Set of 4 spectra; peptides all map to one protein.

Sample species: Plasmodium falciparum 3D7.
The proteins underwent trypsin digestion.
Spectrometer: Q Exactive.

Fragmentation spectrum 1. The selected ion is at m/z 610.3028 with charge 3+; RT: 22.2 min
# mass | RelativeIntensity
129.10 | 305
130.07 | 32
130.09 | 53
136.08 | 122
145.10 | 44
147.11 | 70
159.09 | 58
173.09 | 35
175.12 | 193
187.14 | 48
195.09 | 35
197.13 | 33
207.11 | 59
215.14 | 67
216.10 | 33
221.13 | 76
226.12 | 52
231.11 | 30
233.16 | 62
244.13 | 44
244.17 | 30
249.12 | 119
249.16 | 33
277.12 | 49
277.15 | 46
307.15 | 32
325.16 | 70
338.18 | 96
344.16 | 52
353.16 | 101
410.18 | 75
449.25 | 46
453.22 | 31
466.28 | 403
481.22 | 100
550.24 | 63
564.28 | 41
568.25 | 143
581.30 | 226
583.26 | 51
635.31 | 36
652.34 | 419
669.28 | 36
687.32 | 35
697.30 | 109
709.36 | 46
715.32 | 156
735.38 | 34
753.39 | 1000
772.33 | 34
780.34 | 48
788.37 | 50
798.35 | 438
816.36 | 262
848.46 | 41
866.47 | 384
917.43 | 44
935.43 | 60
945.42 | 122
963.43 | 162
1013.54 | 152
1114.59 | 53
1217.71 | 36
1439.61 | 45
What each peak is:
136.08  Y immonium
145.10  int TA-28
173.09  int TA
175.12  y1
187.14  int LT-28
195.09  int HG
197.13  int LT-18
215.14  int LT
216.10  b3
221.13  int FT-28
231.11  int FT-18
244.13  int DK
249.12  int FT
325.16  a4
338.18  y2
353.16  b4
410.18  b5
449.25  y3-17
453.22  a6
466.28  y3
481.22  b6
550.24  b7-18
564.28  y4-17
568.25  b7
581.30  y4
635.31  y5-17
652.34  y5
687.32  a8
697.30  b8-18
715.32  b8
735.38  y6-18
753.39  y6
788.37  a9
798.35  b9-18
816.36  b9
848.46  y7-18
866.47  y7
935.43  a10
945.42  b10-18
963.43  b10
1013.54  y8
1114.59  y9
Ranking:
  AGSHGASFTFLTADKYR, 0.99

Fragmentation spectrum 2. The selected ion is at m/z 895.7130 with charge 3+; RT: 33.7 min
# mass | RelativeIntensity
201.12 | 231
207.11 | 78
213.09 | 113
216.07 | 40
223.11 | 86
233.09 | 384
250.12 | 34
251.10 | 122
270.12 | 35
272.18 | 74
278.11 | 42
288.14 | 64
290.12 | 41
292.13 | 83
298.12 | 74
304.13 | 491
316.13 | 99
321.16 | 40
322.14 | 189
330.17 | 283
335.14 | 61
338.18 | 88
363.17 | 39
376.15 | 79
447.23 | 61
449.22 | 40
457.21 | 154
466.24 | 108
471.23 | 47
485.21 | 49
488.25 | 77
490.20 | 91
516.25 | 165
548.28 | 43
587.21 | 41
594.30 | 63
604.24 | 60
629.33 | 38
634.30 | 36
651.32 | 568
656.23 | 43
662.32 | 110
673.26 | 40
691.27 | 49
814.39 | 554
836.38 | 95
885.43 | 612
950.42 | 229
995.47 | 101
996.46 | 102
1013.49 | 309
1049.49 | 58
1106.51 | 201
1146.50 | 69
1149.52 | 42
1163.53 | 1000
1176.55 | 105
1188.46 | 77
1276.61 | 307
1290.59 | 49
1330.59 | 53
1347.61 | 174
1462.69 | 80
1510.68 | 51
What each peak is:
213.09  int PD
223.11  a2
233.09  b2-18
250.12  int YN-28
251.10  b2
278.11  int YN
292.13  int YQ
304.13  b3-18
321.16  y2-17
322.14  b3
335.14  int YGN
338.18  y2
363.17  int YQA
376.15  int YPD
449.22  y3-17
457.21  a4
466.24  y3
485.21  b4
490.20  int PDYN
594.30  y4
604.24  int PDYNN
634.30  y5-17
651.32  y5
691.27  int PDYNNS
814.39  y6
885.43  y7
996.46  y8-17
1013.49  y8
1176.55  y9
1290.59  y10
1330.59  y11-17
1347.61  y11
1510.68  y12
Ranking:
  YSAYPDYNNSYGNYQAYGQQYR, 0.99

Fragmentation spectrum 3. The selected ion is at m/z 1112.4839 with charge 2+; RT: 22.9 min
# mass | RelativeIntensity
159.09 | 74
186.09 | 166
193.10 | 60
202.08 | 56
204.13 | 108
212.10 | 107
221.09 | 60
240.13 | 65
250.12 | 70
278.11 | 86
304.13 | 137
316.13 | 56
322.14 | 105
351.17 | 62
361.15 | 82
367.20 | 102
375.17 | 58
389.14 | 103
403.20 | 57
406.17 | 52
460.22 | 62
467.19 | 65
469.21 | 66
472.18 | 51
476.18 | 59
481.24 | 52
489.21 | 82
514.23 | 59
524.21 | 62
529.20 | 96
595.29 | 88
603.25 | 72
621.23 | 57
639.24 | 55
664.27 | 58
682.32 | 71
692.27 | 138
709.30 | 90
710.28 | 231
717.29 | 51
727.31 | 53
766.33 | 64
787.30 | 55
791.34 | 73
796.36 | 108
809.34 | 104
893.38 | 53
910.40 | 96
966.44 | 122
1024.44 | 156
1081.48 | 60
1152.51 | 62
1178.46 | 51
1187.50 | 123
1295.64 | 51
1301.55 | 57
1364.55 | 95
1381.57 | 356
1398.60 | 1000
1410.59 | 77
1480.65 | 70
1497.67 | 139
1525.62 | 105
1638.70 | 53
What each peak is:
186.09  b2
193.10  int YG-28
202.08  int NS
204.13  y2
212.10  int PN
221.09  int YG
250.12  int NY-28
278.11  int NY
304.13  int YGT-18
316.13  int NNS
322.14  int YGT
367.20  y3
375.17  int PNY
389.14  b4-17
406.17  b4
481.24  y4
489.21  b5-18
595.29  y5
603.25  int PNYNN
682.32  y6
709.30  b7-18
710.28  b7-17
717.29  int PNYNNN
727.31  b7
796.36  y7
809.34  b8-17
893.38  y8-17
910.40  y8
1024.44  y9
1187.50  y10
1301.55  y11
1381.57  y12-17
1398.60  y12
1410.59  b13-18
1480.65  y13-17
1497.67  y13
1525.62  b14-17
Ranking:
  ANYGTGYVPNYNNNSNNYGK, 0.99

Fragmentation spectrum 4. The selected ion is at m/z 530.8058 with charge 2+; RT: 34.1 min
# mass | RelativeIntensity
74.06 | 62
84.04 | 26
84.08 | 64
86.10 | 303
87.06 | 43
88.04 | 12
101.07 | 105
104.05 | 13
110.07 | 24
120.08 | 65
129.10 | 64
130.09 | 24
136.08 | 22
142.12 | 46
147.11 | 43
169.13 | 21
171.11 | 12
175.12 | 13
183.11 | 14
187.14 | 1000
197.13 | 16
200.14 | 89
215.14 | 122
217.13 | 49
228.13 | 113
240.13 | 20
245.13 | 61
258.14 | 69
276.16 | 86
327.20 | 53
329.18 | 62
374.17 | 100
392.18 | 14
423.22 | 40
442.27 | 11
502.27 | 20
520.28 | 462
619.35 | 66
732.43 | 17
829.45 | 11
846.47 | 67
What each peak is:
74.06  a1
84.04  E-18 immonium
84.08  K-17 immonium
86.10  L/I immonium
87.06  N immonium
120.08  F immonium
129.10  y1-18
130.09  y1-17
147.11  y1
187.14  a2
197.13  b2-18
200.14  int IN-28
215.14  b2
217.13  int PF-28
228.13  int IN
245.13  int PF
258.14  y2-18
276.16  y2
327.20  int NLV
329.18  b3
374.17  int PFE
423.22  y3
442.27  b4
502.27  y4-18
520.28  y4
619.35  y5
732.43  y6
829.45  y7-17
846.47  y7
Ranking:
  TINLVPFEK, 0.99

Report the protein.
RNA helicase (PF3D7_1445900, Q8IL13).

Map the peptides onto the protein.
YSAYPDYNNSYGNYQAYGQQYR (16-37), ANYGTGYVPNYNNNSNNYGK (38-57), TINLVPFEK (66-74), AGSHGASFTFLTADKYR (454-470).

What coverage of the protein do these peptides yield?
68 of 527 residues; coverage 13%.